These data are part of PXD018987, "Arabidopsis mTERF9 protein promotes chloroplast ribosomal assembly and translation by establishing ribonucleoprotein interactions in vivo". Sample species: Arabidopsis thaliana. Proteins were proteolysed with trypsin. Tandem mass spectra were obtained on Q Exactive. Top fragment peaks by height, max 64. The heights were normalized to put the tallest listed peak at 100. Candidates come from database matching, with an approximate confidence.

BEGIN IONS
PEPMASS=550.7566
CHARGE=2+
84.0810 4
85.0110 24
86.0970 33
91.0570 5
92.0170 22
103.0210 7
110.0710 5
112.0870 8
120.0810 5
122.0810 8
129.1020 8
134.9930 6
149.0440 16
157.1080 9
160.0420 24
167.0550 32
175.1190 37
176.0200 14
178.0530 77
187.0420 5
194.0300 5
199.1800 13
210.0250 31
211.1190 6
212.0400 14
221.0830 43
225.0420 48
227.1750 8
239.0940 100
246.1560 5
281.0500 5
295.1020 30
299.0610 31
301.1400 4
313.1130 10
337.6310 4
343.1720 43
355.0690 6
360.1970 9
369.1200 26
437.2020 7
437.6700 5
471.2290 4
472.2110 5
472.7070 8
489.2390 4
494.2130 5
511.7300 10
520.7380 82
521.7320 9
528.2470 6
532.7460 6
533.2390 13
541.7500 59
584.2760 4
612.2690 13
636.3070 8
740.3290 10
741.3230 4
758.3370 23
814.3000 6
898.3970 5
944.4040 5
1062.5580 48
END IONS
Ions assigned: y1 +R at 175.1190 | y2 +A at 246.1560 | y3 +N at 360.1970 | y4 +E at 489.2390 | y5 +F at 636.3070 | y7^2 +AE(+37.95) at 437.6700 | y8^2 +L at 494.2130 | b2 +LL at 227.1750 | b5 +AE(+37.95)F at 612.2690 | b6 +E at 741.3230 | y1-H2O at 157.1080 | y3-NH3 at 343.1720 | y4-H2O at 471.2290 | y4-NH3 at 472.2110 | a2 at 199.1800 | a5 at 584.2760 | p-H2O^2 at 541.7500 | L/I immonium at 86.0970 | R-NH3 immonium at 112.0870 | F immonium at 120.0810
Top hit: LLAEFENAR plus a calcium ion in place of two protons (+37.947 Da), site not determined
Chance of being right: 90%